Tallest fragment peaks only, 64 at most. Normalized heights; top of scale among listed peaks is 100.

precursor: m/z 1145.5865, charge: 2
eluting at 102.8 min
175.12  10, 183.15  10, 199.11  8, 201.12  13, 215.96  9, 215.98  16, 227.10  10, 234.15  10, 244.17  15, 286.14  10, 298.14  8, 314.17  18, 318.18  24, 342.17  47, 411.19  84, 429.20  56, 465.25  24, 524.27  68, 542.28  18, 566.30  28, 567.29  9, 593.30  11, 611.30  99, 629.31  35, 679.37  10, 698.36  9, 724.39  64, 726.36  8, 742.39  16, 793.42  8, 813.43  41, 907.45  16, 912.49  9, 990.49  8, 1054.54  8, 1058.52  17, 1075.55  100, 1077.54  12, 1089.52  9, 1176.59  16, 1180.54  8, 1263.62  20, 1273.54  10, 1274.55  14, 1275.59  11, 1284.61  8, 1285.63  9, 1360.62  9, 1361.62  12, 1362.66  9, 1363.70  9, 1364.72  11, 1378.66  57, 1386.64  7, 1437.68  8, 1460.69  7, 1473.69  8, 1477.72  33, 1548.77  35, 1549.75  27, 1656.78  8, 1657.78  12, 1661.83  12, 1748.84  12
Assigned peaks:
199.11 → internal TP
201.12 → internal LS
286.14 → internal AVD
314.17 → a3
318.18 → y3
342.17 → b3
411.19 → b4-H2O
429.20 → b4
465.25 → y4
524.27 → b5-H2O
542.28 → b5
566.30 → y5
611.30 → b6-H2O
629.31 → b6
679.37 → y6
724.39 → b7-H2O
742.39 → b7
793.42 → y7
813.43 → b8
907.45 → y8
912.49 → b9
1058.52 → y10-NH3
1075.55 → y10
1176.59 → y11
1263.62 → y12
1361.62 → y13-NH3
1378.66 → y13
1460.69 → y14-NH3
1477.72 → y14
1548.77 → y15
1661.83 → y16
Sequence: [Acetyl]-ADLSLSLAVDSTPANNLTFGNK [near certain, 99%]
Formula: C99H160N26O36; Calculated monoisotopic mass: 2289.1489 Da; Mass error: +4.2 ppm; Explained intensity: 75%; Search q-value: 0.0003; Protein: Vesicle-fusing ATPase (Esi_0090_0056, D8LTY3); Species: Ectocarpus siliculosus; Neutral mass: 2289.158 Da

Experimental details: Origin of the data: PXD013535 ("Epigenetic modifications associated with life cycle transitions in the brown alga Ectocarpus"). The sample was sourced from Ectocarpus siliculosus. Conditions of this sample: strain: Ec32; material: histones from isolated nuclei; extract: acid-extracted histones, SDS-PAGE gel band, protease digest. Proteins were subjected to digestion with trypsin. Run on Q Exactive HF-X, fragmented with HCD.